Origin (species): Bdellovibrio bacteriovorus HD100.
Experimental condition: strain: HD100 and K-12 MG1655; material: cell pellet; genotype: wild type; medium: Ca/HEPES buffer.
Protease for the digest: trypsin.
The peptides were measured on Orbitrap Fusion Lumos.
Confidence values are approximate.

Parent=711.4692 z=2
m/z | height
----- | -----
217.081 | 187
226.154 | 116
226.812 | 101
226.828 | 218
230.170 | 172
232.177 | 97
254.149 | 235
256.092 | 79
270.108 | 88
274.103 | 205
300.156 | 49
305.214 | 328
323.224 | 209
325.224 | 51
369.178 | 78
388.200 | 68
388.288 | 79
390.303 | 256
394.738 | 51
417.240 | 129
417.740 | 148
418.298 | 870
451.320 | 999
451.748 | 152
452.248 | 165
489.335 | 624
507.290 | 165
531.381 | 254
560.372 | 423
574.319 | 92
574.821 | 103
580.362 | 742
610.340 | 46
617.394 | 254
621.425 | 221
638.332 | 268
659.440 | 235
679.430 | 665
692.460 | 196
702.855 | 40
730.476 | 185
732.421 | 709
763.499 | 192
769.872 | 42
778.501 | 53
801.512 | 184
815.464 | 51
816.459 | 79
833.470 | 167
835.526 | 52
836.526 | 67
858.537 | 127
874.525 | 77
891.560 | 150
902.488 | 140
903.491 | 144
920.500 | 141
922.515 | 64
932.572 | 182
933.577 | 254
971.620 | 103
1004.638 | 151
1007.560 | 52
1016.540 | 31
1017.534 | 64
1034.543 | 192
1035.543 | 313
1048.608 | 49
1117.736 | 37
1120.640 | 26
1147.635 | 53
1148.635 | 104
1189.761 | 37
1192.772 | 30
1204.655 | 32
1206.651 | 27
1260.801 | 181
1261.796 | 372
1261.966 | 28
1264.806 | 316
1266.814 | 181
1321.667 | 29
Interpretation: [TMTpro]-LIQAAGLK[TMTpro]
P(correct): 99%
PTMs: a TMTpro tag on the N-terminus and a TMTpro tag on K8
Molecular formula: C53[13C]14H118N12[15N]4O16
Calculated mass: 1420.9263 Da
Precursor error: -1.7 ppm
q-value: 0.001
Neutral mass: 1420.924 Da
Labelled peaks: y1 +K[TMTpro] (451.320), y3 +GL (621.425), y4 +A (692.460), y5 +A (763.499), y6 +Q (891.560), y7 +I (1004.638), b1 +[TMTpro]-L (418.298), b2 +I (531.381), b3 +Q (659.440), b4 +A (730.476), b5 +A (801.512), b6 +G (858.537), b7 +L (971.620), y6-NH3 (874.525), a1 (390.303), intact tag (305.214)
Probably mixed in: [TMTpro]-IAAGDTSNLGDTSTLADPGVVEK[TMTpro] (4+, m/z 710.63): b2 (489.335), b3 (560.372), y2 (580.362), b4 (617.394), y3 (679.430), b5 (732.421), y4 (778.501), b6 (833.470), b7 (920.500), y6 (932.572), b8 (1034.543), b10 (1204.655)